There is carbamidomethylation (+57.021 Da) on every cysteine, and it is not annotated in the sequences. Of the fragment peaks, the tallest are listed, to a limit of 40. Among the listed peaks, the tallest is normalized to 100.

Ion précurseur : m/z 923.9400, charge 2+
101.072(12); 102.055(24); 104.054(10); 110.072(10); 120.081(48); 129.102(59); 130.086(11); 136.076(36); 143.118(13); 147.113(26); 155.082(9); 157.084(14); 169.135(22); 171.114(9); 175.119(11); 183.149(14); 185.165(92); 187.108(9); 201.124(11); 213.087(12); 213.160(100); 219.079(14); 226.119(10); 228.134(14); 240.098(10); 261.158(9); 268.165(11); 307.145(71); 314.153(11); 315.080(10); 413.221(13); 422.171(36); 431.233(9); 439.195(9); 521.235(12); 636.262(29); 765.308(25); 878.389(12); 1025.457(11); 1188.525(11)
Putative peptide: VLMSVQYFLEDVDCK via the M+1 peak (0.85)
Bonds covered: 11 of 14 | From protein: Protein kinase C delta type (PRKCD, Q05655) | Position in protein: 114-128 | Measured neutral mass: 1845.865 Da (M+1 peak) | Order not fixed by the main ion series: V1-L2, M3-S4, V5-Q6
Annotation: 147.11 y1, 307.15 y2, 422.17 y3, 521.24 y4, 636.26 y5, 765.31 y6, 878.39 y7, 1025.46 y8, 1188.53 y9, 213.16 b2, 431.23 b4, 129.10 y1-H2O, 130.09 y1-NH3, 413.22 b4-H2O, 185.17 a2, 187.11 int(SV), 219.08 int(MS), 228.13 int(VQ), 261.16 int(FL), 439.20 int(QYF), 101.07 imm Q, 102.06 imm E, 104.05 imm M, 120.08 imm F, 136.08 imm Y

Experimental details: The sample is from Homo sapiens. Sample conditions: material: peripheral blood mononuclear cells; treatment: untreated control; extract: cytoplasmic proteins; method: LC-MS/MS, Q Exactive. The proteins were cleaved with trypsin. The experiment used HCD for fragmentation.